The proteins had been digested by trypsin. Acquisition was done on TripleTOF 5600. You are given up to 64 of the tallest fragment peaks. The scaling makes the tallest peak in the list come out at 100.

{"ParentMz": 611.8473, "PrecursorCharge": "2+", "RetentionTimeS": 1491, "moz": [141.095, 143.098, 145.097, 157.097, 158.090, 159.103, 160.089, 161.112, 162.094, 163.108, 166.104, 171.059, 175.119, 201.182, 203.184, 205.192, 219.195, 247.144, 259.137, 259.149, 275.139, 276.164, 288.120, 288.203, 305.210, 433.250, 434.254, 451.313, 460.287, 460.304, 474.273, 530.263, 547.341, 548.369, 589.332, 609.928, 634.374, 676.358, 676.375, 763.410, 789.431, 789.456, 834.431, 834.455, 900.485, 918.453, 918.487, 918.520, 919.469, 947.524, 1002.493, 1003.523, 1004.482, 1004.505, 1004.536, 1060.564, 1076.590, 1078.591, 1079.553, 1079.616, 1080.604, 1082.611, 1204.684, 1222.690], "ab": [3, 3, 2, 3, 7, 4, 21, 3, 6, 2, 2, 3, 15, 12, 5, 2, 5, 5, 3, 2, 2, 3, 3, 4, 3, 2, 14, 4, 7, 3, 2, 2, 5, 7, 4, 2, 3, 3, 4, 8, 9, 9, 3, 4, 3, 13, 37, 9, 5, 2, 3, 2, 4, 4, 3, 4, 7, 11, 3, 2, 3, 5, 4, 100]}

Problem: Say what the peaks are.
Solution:
| m/z | ion |
|---|---|
| 175.119 | y1 +R |
| 276.164 | y2 +T |
| 460.287 | y4 +AL |
| 589.332 | y5 +E |
| 676.358 | y6 +S |
| 789.456 | y7 +L |
| 434.254 | b1 +[iTRAQ8plex]-E |
| 547.341 | b2 +L |
| 634.374 | b3 +S |
| 763.410 | b4 +E |
| 834.455 | b5 +A |
| 947.524 | b6 +L |
| 158.090 | y1-NH3 |
| 259.137 | y2-NH3 |
| 1222.690 | precursor |
| 305.210 | intact tag |

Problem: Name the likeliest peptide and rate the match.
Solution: {"[iTRAQ8plex]-ELSEALTR": 0.99}

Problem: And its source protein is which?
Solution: Glycine--tRNA ligase (Gars1, Q9CZD3), residues 623 to 630.

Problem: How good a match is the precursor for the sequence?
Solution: theoretical_mz=611.8509; error=-5.8 ppm.

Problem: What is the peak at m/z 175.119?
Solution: m/z 175.119 is due to y1, that is, the last residue (R), charge 1+.

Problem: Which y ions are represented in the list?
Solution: y1, y2, y4, y5, y6 and y7.